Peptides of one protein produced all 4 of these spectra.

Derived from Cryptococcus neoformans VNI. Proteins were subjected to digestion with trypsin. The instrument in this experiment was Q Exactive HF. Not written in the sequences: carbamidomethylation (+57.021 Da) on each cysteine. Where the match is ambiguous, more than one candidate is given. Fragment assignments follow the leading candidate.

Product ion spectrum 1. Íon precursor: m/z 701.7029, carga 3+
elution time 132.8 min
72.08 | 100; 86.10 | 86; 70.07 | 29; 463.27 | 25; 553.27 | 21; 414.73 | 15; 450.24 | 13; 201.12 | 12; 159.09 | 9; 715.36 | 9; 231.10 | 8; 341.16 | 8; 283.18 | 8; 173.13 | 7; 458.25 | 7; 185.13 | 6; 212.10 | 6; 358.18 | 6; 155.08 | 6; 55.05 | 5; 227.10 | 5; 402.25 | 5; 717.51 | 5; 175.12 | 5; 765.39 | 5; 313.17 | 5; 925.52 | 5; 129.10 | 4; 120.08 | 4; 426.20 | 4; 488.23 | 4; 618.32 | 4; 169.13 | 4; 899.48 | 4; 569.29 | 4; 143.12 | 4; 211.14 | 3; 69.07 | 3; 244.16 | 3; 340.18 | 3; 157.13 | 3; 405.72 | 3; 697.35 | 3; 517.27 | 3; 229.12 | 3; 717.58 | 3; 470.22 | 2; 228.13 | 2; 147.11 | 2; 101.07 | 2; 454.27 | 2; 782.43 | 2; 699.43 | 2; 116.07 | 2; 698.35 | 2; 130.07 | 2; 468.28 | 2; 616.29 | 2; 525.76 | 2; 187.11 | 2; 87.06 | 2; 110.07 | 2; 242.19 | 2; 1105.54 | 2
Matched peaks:
y1 +R	175.12
y3 +VQ	402.25
y4 +D	517.27
y5 +T	618.32
y6 +F	765.39
y9 +PGW	1105.54
y9++	553.27
b6	616.29
b7 +V	715.36
b9 +IA	899.48
b7-H2O	697.35
a1	101.07
int. PG	155.08
int. IA-CO	157.13
int. IA	185.13
int. SV	187.11
int. VQ	228.13
int. PGW	341.16
int. PGWF	488.23
P immonium	70.07
V immonium	72.08
L/I immonium	86.10
F immonium	120.08
W immonium	159.09
ID: QSVSDVVIAVPGWFTDVQR, 0.98
Looks chimeric with: GGPVDISHSDLVPELKPWR, 3+, precursor 701.37. Ions: b3 212.10, b5 426.20, y3 458.25, y5 699.43, y7 925.52

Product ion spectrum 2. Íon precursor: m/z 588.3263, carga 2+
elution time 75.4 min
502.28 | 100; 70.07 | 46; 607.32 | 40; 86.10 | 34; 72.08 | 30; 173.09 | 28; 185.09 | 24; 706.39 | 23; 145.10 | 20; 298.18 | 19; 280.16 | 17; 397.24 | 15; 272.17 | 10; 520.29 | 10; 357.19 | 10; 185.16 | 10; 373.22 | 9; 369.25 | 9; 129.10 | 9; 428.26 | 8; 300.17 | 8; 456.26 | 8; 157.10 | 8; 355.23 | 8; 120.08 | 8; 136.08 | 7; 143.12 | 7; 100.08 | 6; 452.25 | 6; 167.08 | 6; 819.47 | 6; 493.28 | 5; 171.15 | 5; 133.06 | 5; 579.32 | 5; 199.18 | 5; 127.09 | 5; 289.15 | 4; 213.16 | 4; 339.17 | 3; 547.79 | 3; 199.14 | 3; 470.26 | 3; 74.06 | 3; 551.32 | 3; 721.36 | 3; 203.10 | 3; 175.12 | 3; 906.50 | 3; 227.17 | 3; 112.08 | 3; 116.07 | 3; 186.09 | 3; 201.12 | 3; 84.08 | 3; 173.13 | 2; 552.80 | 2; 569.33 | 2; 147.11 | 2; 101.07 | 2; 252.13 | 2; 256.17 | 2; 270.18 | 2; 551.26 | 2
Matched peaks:
y1 +R	175.12
y2 +P	272.17
y3 +T	373.22
y4 +F	520.29
y5 +S	607.32
y6 +V	706.39
y7 +L	819.47
y8 +S	906.50
y9++ +P	502.28
y10++ +T	552.80
b2 +AT	173.09
b5 +PSL	470.26
b6 +V	569.33
y9-H2O++	493.28
b3-H2O	252.13
b4-H2O	339.17
b5-H2O	452.25
b6-H2O	551.32
a2	145.10
p-H2O++	579.32
int. PS-CO	157.10
int. PS-H2O	167.08
int. SL-CO	173.13
int. PS	185.09
int. LV-CO	185.16
int. SL	201.12
int. LV	213.16
int. PSL-H2O	280.16
int. PSL	298.18
int. PSLV	397.24
P immonium	70.07
V immonium	72.08
T immonium	74.06
L/I immonium	86.10
F immonium	120.08
ID: ATPSLVSFTPR, 0.99

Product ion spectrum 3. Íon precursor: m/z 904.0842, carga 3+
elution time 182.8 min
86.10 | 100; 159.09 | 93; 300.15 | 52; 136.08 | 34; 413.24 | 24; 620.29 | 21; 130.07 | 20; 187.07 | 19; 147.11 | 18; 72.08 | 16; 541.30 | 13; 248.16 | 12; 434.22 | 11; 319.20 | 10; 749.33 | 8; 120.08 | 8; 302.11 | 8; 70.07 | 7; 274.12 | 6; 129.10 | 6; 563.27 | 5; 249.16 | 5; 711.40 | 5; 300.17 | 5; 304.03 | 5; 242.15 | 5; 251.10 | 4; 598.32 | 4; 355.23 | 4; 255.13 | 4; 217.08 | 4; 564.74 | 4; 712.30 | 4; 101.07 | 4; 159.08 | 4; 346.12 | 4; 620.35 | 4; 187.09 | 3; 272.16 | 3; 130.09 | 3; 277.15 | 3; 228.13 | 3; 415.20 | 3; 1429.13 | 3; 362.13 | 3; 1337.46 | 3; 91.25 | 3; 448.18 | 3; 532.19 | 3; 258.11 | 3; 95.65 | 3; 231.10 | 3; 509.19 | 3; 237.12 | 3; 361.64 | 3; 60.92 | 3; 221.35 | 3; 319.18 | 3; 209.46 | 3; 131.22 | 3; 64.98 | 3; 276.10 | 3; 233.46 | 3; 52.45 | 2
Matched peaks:
y1 +K	147.11
y2 +T	248.16
y3 +A	319.20
y4 +D	434.22
y5 +E	563.27
y6 +G	620.29
y7 +E	749.33
y10++ +YSE	564.74
b2 +DA	187.07
b3 +L	300.15
b4 +L	413.24
b5 +Q	541.30
b6 +G	598.32
b7 +L	711.40
y1-H2O	129.10
y1-NH3	130.09
a2	159.08
a3	272.16
int. SE	217.08
int. LQ	242.15
int. LY-CO	249.16
int. YS	251.10
int. QE	258.11
int. DW-CO	274.12
int. LY	277.15
int. WL	300.17
int. DW	302.11
int. SEE	346.12
int. LLQ	355.23
int. DWL	415.20
int. YSEE	509.19
L/I immonium	86.10
Q immonium	101.07
Y immonium	136.08
W immonium	159.09
ID: DALLQGLQEAEDWLYSEEGEDATK, 0.99

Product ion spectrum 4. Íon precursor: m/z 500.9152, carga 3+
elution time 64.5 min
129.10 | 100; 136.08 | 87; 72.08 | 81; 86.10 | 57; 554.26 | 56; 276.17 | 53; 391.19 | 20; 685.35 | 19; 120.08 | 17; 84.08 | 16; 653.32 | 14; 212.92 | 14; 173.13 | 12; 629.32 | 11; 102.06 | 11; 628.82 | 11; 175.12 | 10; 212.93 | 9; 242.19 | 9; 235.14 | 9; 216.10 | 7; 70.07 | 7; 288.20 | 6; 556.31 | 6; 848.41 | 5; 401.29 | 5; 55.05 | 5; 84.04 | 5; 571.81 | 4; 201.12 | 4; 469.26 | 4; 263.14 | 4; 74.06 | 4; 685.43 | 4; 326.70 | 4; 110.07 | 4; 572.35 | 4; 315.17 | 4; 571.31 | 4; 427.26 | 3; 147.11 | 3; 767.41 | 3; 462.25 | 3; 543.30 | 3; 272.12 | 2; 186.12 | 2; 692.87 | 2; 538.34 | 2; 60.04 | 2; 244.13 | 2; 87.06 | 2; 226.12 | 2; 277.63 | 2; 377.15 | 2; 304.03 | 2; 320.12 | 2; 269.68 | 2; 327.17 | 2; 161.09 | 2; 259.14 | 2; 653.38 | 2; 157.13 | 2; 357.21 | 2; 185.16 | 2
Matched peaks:
y1 +R	175.12
y2 +T	276.17
y3 +D	391.19
y4 +Y	554.26
y4++	277.63
y5 +V	653.32
y5++	327.17
b4	427.26
b5 +E	556.31
b6 +E	685.35
b7 +Y	848.41
y2-NH3	259.14
b2-NH3	226.12
int. YV-CO	235.14
int. YV	263.14
V immonium	72.08
T immonium	74.06
E-H2O immonium	84.04
K-NH3 immonium	84.08
L/I immonium	86.10
N immonium	87.06
E immonium	102.06
Y immonium	136.08
ID: KNALEEYVYDTR, 0.99
Looks chimeric with: IKDGFGLDNHLLR, 3+, precursor 499.94. Ions: b2 242.19, y2 288.20, b3 357.21, y3 401.29, y4 538.34, y6 767.41

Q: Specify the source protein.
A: Heat shock 70kDa protein 4 (CNAG_06208, J9W2T4).

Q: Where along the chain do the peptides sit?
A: ATPSLVSFTPR (35-45), QSVSDVVIAVPGWFTDVQR (136-154), KNALEEYVYDTR (573-584), DALLQGLQEAEDWLYSEEGEDATK (601-624).

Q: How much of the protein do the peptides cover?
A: A total of 66 of 773 residues (9%).